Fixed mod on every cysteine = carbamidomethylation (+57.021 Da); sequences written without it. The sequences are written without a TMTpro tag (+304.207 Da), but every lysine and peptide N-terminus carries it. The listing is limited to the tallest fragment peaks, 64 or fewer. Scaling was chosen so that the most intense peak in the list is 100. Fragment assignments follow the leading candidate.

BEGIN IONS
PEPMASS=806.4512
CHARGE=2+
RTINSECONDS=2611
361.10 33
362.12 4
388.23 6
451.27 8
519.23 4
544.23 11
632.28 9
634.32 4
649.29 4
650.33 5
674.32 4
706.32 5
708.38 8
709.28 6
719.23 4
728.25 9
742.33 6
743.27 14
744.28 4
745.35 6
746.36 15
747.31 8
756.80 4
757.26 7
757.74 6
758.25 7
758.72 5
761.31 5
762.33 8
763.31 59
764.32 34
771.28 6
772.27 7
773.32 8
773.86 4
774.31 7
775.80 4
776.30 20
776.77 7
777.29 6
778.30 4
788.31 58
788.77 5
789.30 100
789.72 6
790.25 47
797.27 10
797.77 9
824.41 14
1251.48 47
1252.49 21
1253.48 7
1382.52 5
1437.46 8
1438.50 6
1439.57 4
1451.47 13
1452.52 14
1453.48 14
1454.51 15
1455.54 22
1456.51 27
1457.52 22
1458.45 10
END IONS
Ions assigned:
  361.10 y3
  788.31 y8
  824.41 b2
  1251.48 b7
  1437.46 b9
  674.32 y7-NH3
  771.28 y8-NH3
  797.27 precursor-H2O++
  362.12 y3 isotope
  1252.49 b7 isotope
  1438.50 b9 isotope
Top candidate: SKPAGSDGER
Probability: 90%
Other contenders: nothing close
Mods: only the fixed ones
Error: +0.3 ppm
Bond coverage: 3 of 9
From protein: Heterogeneous nuclear ribonucleoprotein U-like protein 2 (HNRNPUL2, Q1KMD3)
Residues: 188-197
Species: Homo sapiens
Precursor neutral mass: 1610.888 Da

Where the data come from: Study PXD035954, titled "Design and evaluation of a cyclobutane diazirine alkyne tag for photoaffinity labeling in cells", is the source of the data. Species: Homo sapiens. Digestion enzyme: trypsin. The instrument in this experiment was Orbitrap Fusion Lumos; ions were fragmented by CID. Low-resolution MS/MS; allow 0.5 m/z on fragment masses.